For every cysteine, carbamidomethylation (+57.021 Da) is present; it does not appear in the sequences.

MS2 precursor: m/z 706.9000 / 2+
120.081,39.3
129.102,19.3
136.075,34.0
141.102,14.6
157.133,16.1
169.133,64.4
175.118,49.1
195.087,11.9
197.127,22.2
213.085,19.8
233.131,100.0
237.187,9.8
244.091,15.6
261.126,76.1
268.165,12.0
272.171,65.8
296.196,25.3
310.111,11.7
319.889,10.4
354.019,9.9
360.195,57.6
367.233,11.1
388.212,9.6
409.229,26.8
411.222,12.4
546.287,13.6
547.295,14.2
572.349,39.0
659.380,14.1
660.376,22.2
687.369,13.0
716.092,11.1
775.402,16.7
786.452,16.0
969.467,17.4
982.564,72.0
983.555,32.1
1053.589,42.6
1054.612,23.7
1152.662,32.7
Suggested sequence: M[Oxidation]IVAPVVDVLQGR (99%)
Cleavages seen: 8 of 12 | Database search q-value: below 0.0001 | Residues the ladder does not order: M1-I2, P5-V6, V9-L10, Q11-G12
Interpreted peaks: 233.131 is a2, 261.126 is b2, 982.564 is y9, 360.195 is b3, 175.118 is y1, 1053.589 is b10, 572.349 is y5, 1152.662 is y11, 296.196 is b3-CH4SO, 197.127 is b2-CH4SO, 786.452 is y7, 687.369 is y6, 411.222 is internal PVVD, 268.165 is internal VAP, 367.233 is b4-CH4SO

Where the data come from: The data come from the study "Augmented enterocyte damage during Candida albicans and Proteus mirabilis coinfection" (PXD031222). Species listed for the study: Candida albicans and Proteus mirabilis HI4320. Sample conditions: strain: HI4320; medium: KBM cell culture medium; treatment: none (unconditioned medium); time: 5 h. The enzyme used for digestion was trypsin. Acquired on Q Exactive HF.